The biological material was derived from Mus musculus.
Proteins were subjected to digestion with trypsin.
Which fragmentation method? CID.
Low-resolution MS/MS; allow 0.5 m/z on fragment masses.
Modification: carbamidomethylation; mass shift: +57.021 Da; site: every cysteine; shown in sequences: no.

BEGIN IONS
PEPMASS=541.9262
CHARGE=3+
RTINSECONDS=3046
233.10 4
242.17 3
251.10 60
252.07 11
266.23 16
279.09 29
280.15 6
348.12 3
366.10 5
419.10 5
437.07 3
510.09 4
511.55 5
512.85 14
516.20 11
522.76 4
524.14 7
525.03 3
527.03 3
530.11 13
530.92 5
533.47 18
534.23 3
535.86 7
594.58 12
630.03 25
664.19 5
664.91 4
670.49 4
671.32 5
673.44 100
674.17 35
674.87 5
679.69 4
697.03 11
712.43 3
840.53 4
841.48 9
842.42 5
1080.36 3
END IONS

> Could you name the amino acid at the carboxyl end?
Lysine, symbol K.

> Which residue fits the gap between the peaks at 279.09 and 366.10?
Gap 87.01: serine (S), residue mass 87.03.

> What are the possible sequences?
DYSAYYHTIEDLK[+6.0201] (prob. 99%)

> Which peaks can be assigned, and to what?
y2+ at 266.23, y4+ at 510.09, y8++ at 512.85, y9++ at 594.58, y10++ at 630.03, y11++ at 673.44, b2+ at 279.09, b3+ at 366.10, b4+ at 437.07, b11++ at 679.69, b3-H2O+ at 348.12, b4-H2O+ at 419.10, a2+ at 251.10